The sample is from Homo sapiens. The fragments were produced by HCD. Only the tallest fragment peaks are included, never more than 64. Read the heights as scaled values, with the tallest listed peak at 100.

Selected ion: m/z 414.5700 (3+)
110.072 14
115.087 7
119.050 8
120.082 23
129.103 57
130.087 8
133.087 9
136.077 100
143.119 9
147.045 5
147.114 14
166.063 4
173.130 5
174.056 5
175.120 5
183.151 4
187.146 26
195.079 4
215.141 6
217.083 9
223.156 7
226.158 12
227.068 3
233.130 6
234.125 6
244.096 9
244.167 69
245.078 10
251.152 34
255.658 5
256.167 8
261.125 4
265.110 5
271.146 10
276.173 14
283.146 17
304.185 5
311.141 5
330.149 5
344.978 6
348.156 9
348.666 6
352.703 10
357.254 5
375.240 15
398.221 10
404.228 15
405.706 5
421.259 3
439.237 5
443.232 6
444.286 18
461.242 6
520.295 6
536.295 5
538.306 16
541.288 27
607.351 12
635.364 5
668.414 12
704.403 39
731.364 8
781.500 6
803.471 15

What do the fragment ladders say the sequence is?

Neutral mass 1240.688 Da (precursor m/z 414.5700, 3+).

y series (read from the C-terminus; start 19.018, water plus a proton):
y1 147.114: +128.096 = K
y2 244.167: +97.053 = P
y3 357.254: +113.087 = L/I
y4 444.286: +87.032 = S
y5 607.351: +163.065 = Y
y6 704.403: +97.052 = P
y7 803.471: +99.068 = V
Delta (MH+ - last y): 438.22 = an unresolved gap

From the N-terminus, the b series, with one proton (1.007) as its origin:
b2 311.141: +310.134 = maybe F + Y; order not shown
b3 439.237: +128.096 = K
b4 538.306: +99.069 = V
b5 635.364: +97.058 = P

Together the steps give <310.134>KVPYSLPK, with each open stretch written as its mass. L stands for leucine or isoleucine, which have the same mass.

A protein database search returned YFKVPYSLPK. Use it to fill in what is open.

The gap of 310.134 is YF, calculated 310.132.
Total: 1240.686 Da calculated, 1240.688 Da from the precursor.

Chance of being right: 0.90
Fragment assignments: immonium F at 120.08 | y1-H2O at 129.10 | y1-NH3 at 130.09 | immonium Y at 136.08 | y1 at 147.11 | y2-H2O at 226.16 | int. PY-CO at 233.13 | y2 at 244.17 | int. PY at 261.13 | int. FK at 276.17 | a2 at 283.15 | b2 at 311.14 | int. PYS-H2O at 330.15 | int. PYS at 348.16 | y6++ at 352.70 | y3 at 357.25 | int. FKV at 375.24 | b3 at 439.24 | b7++ at 443.23 | y4 at 444.29 | int. PYSL at 461.24 | b4-H2O at 520.30 | b4 at 538.31 | y5 at 607.35 | b5 at 635.36 | y6 at 704.40 | y7 at 803.47